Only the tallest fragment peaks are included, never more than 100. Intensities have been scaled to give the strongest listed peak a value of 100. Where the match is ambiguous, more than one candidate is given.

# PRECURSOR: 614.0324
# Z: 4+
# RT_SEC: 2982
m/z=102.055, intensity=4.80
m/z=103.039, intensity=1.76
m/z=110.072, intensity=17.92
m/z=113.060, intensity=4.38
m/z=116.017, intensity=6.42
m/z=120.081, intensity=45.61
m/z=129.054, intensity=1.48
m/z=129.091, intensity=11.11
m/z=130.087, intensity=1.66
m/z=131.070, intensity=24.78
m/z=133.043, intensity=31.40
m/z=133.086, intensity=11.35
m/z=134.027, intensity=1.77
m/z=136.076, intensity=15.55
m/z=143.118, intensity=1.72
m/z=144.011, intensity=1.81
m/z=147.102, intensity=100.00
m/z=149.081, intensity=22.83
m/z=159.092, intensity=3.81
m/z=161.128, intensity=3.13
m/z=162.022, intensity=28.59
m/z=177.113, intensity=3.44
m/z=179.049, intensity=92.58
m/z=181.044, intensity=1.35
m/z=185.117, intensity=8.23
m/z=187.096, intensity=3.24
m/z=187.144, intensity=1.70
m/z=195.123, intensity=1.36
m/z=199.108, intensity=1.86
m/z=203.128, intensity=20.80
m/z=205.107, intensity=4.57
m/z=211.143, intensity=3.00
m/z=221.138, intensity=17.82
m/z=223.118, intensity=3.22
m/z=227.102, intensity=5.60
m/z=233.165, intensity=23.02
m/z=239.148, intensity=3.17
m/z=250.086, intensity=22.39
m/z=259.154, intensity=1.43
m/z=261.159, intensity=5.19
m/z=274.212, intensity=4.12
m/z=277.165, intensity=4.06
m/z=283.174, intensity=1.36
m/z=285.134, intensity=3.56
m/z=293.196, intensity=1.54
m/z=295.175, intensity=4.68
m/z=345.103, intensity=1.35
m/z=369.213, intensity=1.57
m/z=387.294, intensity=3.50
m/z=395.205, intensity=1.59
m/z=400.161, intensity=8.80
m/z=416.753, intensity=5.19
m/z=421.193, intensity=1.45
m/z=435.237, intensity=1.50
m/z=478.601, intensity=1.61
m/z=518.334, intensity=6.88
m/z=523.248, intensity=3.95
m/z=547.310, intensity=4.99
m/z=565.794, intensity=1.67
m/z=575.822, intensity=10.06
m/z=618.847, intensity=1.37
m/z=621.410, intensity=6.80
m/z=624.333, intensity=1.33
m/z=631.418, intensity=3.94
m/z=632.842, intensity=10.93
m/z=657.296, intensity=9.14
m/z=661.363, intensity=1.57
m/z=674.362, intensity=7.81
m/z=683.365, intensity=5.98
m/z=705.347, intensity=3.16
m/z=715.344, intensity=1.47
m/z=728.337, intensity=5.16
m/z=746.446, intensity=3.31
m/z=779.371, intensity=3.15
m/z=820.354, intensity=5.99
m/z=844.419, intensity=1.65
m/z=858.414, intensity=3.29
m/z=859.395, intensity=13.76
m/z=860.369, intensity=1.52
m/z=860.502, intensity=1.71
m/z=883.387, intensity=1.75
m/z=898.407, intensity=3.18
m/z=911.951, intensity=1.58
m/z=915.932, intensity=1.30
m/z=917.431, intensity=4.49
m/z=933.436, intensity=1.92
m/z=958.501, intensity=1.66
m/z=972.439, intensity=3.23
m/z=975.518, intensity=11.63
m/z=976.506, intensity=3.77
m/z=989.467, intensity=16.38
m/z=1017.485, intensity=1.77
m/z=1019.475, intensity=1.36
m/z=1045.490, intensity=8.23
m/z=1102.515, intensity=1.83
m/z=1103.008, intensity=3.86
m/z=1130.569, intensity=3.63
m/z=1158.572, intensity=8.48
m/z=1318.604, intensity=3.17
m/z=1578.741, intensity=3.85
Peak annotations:
179.05,y_1 +C[+57.0215]
250.09,y_2 +A
261.16,b_2 +FL
421.19,b_3 +C[+57.0215]
705.35,b_5 +QR
917.43,b_7 +PD
1045.49,b_9 +GA
523.25,b_9^2+
1158.57,b_10 +L
858.41,b_15^2+
989.47,b_17^2+ +FD
1102.52,b_19^2+ +PE
233.17,a_2
395.21,internal GSLH
400.16,internal HFD
102.06,imm E
110.07,imm H
120.08,imm F
133.04,imm C(cam)
136.08,imm Y
1103.01,b_19^2+ iso1
Peptide candidates:
1) FLC[+57.0215]QRPDGALYGSLHFDPEAC[+57.0215] | high
Modifications: carbamidomethylation on C3 and carbamidomethylation on C21 | Calculated monoisotopic mass: 2452.0940 Da | Error: +2.6 ppm | Matched intensity: 40% | Cleavages seen: 10 of 20 | Specificity: one end was not made by the enzyme

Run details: The proteins were cleaved with trypsin. Acquired on Q Exactive HF.